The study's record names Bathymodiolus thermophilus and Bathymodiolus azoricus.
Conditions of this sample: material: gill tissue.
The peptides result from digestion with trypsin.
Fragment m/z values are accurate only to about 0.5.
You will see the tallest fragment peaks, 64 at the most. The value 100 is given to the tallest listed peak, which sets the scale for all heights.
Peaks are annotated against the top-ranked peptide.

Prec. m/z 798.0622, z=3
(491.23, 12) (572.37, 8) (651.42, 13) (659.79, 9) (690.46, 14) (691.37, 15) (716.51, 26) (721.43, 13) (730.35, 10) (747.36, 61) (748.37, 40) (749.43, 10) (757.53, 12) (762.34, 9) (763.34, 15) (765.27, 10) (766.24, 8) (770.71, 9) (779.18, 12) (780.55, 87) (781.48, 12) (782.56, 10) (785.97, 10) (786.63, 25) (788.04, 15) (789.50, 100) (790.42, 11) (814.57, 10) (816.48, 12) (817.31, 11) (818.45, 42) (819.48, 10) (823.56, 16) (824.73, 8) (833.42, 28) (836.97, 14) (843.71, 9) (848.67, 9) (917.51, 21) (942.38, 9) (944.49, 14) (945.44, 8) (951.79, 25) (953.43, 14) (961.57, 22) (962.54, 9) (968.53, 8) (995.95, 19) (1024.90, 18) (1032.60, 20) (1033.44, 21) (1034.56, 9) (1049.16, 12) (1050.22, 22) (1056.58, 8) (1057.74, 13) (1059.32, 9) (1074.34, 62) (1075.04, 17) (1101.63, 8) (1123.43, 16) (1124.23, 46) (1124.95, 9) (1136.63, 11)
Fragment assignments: 690.46 = y7, 747.36 = y8 +G, 818.45 = y9 +A, 917.51 = y10 +V, 1032.60 = y11 +D, 659.79 = y14^2+ +GQT, 716.51 = y15^2+ +I, 780.55 = y16^2+ +Q, 836.97 = y17^2+ +I, 951.79 = y19^2+ +ND, 491.23 = b4, 833.42 = b7 +NDI, 961.57 = b8 +Q, 788.04 = b14^2+, 823.56 = b15^2+ +A, 995.95 = b19^2+, 1074.34 = b21^2+ or b9, 819.48 = y9 iso1, 962.54 = b8 iso1
Ranked matches:
#1 NYNVNDIQIGQTDVAGNSSGVVK (prob. 99%)
Theoretical neutral mass: 2391.1666 Da
Precursor error: -0.8 ppm
Precursor neutral mass: 2391.165 Da
Order not shown by the fragments: N1-V4, N5-D6, G10-T12, N17-S19, G20-K23